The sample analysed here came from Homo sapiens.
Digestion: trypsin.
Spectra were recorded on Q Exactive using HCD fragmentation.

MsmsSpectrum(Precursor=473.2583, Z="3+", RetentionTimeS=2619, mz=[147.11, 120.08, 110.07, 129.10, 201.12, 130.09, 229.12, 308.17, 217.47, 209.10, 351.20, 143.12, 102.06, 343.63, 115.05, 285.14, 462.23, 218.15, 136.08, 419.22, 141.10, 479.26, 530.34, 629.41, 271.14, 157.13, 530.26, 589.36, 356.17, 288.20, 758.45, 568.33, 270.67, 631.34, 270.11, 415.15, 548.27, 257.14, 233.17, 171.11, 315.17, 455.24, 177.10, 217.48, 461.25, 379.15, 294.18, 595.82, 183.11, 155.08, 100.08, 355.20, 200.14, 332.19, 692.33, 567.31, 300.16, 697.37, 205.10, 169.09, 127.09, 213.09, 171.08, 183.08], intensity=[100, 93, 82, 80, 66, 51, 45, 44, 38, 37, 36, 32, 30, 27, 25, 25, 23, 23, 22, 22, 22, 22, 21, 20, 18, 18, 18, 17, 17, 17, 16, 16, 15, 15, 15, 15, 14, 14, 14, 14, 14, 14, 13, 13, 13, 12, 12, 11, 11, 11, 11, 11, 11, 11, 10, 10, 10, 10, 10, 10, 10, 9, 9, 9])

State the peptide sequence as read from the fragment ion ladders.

The precursor ion (m/z 473.2583, charge 3+) has a neutral mass of 1416.753 Da.

y series, reading in from the C-terminus, initial value water plus a proton (19.018):
y1 147.11: +128.09 = K
y2 294.18: +147.07 = F
y3 351.20: +57.02 = G
y4 479.26: +128.06 = Q
Gap between the last y ion and the whole peptide (MH+): 938.50 = unidentified residues

b series, reading in from the N-terminus, initial value a proton (1.007):
b2 171.11: +170.10 = possibly A + V, or G + L/I
b3 308.17: +137.06 = H
b4 455.24: +147.07 = F
b5 568.33: +113.09 = L/I
b6 697.37: +129.04 = E

Joining the ladders at b 697.37 and y 479.26: 242.14 = possibly E + L/I, or K + N

Reading, N- to C-terminus: <170.10>HFLE<242.14>QGFK (unresolved stretches are given as masses). I and L are not distinguished.

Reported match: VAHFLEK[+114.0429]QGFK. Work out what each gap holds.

VA weighs 170.106, for the gap of 170.10.
K[+114.0429] weighs 242.138, for the gap of 242.14.
Peptide mass: 1416.751 Da (calculated).

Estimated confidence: 0.99
Explained peaks:
y1	147.11
y2	294.18
y3	351.20
y4	479.26
b2	171.11
b3	308.17
b4	455.24
b5	568.33
b6	697.37
y1-H2O	129.10
y1-NH3	130.09
y4-NH3	462.23
b7-H2O²⁺	461.25
a2	143.12
internal-AHF	356.17
E immonium	102.06
H immonium	110.07
F immonium	120.08